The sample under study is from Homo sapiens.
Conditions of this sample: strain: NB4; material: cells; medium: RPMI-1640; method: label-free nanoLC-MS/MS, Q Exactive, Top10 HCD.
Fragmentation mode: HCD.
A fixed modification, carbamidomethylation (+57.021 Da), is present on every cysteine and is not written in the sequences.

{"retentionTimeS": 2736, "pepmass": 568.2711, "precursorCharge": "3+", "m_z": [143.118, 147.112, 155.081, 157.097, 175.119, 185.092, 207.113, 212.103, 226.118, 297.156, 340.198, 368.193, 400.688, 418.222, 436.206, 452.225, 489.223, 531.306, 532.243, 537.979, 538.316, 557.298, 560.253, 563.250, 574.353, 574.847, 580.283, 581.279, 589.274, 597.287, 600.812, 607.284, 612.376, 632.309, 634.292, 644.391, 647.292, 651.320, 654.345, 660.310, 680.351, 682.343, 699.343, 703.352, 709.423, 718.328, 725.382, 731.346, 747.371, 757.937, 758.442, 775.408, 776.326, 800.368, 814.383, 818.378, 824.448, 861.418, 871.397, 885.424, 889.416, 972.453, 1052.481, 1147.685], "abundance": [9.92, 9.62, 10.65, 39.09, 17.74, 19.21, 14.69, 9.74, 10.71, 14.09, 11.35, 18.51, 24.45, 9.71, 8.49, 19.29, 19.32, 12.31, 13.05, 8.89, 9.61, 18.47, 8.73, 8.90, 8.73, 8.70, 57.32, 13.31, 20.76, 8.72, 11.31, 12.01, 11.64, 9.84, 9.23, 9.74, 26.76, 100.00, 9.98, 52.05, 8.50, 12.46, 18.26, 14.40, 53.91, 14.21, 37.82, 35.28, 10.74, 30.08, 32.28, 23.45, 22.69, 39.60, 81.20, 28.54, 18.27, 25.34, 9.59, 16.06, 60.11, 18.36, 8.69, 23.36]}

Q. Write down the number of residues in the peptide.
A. The peptide is 15 residues long.

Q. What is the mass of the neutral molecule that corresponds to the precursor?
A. The value is 1701.791 Da, the product of (m/z − 1.00728) and 3.

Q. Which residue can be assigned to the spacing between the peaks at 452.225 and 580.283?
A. The gap comes to 128.058. The residue that fits is glutamine (Q), residue mass 128.059.

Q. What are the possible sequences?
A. RPYDGAASAYAQNYR
How sure: confident

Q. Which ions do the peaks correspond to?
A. 175.12 (y1); 400.69 (b8-H2O^2+); 436.21 (b9-H2O^2+); 452.23 (y3); 580.28 (y4); 589.27 (b5); 634.29 (y5-NH3); 651.32 (y5); 660.31 (b6); 703.35 (a7); 731.35 (b7); 800.37 (b8-H2O); 814.38 (y6); 818.38 (b8); 861.42 (a9); 871.40 (b9-H2O); 885.42 (y7); 889.42 (b9); 972.45 (y8); 1052.48 (b10)